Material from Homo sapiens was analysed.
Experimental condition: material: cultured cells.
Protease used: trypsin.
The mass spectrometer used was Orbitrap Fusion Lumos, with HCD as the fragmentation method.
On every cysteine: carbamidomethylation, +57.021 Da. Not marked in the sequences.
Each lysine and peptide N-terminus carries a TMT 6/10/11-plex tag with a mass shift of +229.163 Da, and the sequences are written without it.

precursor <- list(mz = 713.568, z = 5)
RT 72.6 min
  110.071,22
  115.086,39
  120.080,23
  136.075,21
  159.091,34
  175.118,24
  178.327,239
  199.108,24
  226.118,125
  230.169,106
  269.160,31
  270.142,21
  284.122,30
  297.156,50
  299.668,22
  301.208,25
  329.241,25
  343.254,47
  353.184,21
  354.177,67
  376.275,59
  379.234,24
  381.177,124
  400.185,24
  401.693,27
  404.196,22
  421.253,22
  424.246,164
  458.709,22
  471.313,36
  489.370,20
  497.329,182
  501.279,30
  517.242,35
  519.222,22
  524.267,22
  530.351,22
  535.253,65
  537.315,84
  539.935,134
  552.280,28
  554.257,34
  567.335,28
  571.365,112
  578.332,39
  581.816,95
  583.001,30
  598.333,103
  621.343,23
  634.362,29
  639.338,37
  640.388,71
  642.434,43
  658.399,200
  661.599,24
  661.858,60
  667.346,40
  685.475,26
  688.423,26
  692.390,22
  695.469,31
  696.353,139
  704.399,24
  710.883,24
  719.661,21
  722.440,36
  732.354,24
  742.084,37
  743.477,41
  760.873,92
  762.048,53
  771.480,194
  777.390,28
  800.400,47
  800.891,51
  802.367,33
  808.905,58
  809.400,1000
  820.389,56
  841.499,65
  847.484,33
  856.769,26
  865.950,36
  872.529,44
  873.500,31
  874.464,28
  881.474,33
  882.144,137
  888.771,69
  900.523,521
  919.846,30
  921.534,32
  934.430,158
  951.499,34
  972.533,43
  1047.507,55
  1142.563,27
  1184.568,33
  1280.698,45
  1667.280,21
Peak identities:
809.400: y12(2+)
900.523: b6
658.399: b4
771.480: b5
424.246: y5(2+)
696.353: y10(2+)
539.935: y12(3+)
381.177: internal EPPG
571.365: b3
230.169: intact tag
581.816: y8(2+)
760.873: y11(2+)
640.388: b4-H2O
888.771: y23(3+)
535.253: internal PPGEPG
376.275: y1
762.048: y19(3+)
800.891: y12-NH3(2+)
343.254: b1
800.400: y12-H2O(2+)
1280.698: b10
872.529: a6
865.950: y13(2+)
554.257: internal PGPSTN
847.484: y5
284.122: internal PGE
634.362: y3
1142.563: y19(2+)
400.185: internal PSTN
Shortlist: {"LLDSLEPPGEPGPSTNIPENDTVDGREEK": "secure"}
Molecular formula: C147[13C]8H249N37[15N]2O56
Intensity explained: 54%
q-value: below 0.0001
Neutral mass: 3562.804 Da
Residues whose order the peaks leave open: L2-D3, P7-E10, P11-N16, N20-D21, T22-D24, G25-R26